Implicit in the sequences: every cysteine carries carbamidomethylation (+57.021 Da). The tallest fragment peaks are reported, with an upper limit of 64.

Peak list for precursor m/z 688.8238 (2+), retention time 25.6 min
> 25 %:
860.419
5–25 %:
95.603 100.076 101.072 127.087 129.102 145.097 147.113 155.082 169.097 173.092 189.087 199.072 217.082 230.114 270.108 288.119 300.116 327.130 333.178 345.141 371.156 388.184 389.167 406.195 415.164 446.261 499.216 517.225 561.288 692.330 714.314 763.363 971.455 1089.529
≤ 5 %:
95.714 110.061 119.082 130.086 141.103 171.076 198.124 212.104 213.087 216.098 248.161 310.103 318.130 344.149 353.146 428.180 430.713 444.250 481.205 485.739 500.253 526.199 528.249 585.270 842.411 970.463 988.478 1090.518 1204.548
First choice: ATDTQPAMDLGEK
P(correct): 99%
Modified residues: none; Theoretical neutral mass: 1375.6289 Da; Share of listed intensity explained: 83%; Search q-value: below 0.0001; Order taken from the database: A1-T2, G11-E12
Fragment assignments: 860.419 y(8), 446.261 y(4), 217.082 internal-TD, 270.108 b(3)-H2O, 173.092 b(2), 145.097 a(2), 389.167 b(4), 415.164 internal-PAMD, 371.156 b(4)-H2O, 155.082 b(2)-H2O, 971.455 y(9)-NH3, 333.178 y(3), 230.114 internal-TQ, 199.072 internal-TD-H2O, 561.288 y(5), 101.072 Imm-Q, 189.087 internal-TD-CO, 327.130 internal-DTQ-H2O, 288.119 b(3), 763.363 y(7), 692.330 y(6), 499.216 b(5)-H2O, 147.113 y(1), 345.141 internal-DTQ, 517.225 b(5), 129.102 y(1)-H2O, 169.097 internal-PA, 1089.529 y(10), 528.249 internal-PAMDL, 1204.548 y(11), 485.739 y(9)-H2O^2+, 842.411 y(8)-H2O, 212.104 internal-TQ-H2O, 430.713 y(8)^2+, 318.130 internal-TDT, 585.270 internal-PAMDLG, 988.478 y(9), 141.103 internal-PA-CO, 130.086 y(1)-NH3, 970.463 y(9)-H2O

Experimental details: Digestion protease: trypsin. Fragmentation | HCD.